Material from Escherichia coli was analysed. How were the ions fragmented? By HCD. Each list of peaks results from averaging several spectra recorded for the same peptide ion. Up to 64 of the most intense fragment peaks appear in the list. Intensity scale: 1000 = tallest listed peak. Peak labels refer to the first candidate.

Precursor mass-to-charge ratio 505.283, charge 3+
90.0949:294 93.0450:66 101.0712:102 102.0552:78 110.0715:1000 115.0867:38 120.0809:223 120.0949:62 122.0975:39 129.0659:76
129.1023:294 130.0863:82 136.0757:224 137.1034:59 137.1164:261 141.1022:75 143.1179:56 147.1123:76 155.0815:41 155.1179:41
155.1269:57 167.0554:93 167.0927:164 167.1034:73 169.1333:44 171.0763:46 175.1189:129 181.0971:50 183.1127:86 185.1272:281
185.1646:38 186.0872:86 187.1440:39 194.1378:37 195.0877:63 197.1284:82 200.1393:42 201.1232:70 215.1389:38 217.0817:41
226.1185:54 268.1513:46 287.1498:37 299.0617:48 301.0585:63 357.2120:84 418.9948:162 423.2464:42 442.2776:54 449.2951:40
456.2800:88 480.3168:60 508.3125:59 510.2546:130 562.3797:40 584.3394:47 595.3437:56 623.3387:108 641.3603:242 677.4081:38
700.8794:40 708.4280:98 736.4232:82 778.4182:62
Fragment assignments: y1 +R(+10) = 185.1272; y3 +AT = 357.2120; y4 +V = 456.2800; y5 +Q = 584.3394; y6 +G = 641.3603; y7 +H = 778.4182; y12^2+ = 700.8794; b4 = 510.2546; b5 +L = 623.3387; b6 +I = 736.4232; a2 = 201.1232; a5 = 595.3437; a6 = 708.4280; int. DR(+10)LI = 508.3125; immonium Q = 101.0712; immonium H = 110.0715
Candidate sequences:
* IDDR(+10)LIHGQVATR(+10) - 99%
Monoisotopic mass: 1512.8276 Da
Intensity explained: 39%
Bonds covered: 9 of 12
Protein match: PTS system mannose-specific EIIAB component (manX, P69797)
Residues: 169-181
Protein's organism: Escherichia coli